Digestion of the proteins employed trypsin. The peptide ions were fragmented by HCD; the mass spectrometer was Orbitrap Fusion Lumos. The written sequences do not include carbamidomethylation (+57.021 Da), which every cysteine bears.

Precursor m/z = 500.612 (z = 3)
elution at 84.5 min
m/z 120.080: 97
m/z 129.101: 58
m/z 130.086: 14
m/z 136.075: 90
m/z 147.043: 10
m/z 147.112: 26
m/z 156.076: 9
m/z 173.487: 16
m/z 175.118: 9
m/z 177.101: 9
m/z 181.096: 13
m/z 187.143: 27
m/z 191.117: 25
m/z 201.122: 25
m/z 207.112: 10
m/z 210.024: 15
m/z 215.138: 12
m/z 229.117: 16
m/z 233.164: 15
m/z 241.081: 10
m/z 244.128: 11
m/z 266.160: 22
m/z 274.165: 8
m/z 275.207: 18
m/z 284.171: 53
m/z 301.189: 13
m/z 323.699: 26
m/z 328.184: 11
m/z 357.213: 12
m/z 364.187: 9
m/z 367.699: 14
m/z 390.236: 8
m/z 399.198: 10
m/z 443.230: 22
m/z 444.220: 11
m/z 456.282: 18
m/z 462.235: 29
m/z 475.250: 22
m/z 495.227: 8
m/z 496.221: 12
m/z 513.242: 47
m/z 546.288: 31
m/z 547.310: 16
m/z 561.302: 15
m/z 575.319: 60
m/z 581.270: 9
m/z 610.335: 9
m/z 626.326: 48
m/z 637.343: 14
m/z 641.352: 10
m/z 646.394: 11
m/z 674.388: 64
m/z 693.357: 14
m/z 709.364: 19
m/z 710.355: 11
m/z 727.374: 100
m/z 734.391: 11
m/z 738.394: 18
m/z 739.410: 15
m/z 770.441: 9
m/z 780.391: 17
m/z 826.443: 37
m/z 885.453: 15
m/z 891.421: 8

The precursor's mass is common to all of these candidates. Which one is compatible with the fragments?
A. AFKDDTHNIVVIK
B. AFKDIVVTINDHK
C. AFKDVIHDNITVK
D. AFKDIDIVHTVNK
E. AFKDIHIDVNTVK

Answer: B
Match counts for b and y ions: 3 for A, 11 for B, 6 for C, 4 for D and 4 for E.

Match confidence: 0.99
Fragment assignments: 120.080 = imm. F; 129.101 = y1-H2O; 130.086 = y1-NH3; 147.112 = y1; 187.143 = TI-CO internal; 191.117 = a2; 201.122 = VT internal; 215.138 = TI internal; 229.117 = DI internal; 244.128 = KD internal; 266.160 = y2-H2O; 284.171 = y2; 328.184 = DIV internal; 357.213 = KDI internal; 364.187 = y6++; 399.198 = y3; 444.220 = b4-H2O; 456.282 = KDIV internal; 462.235 = b4; 495.227 = y4-H2O; 496.221 = y4-NH3; 513.242 = y4; 575.319 = b5; 626.326 = y5; 646.394 = a6; 674.388 = b6; 709.364 = y6-H2O; 727.374 = y6; 826.443 = y7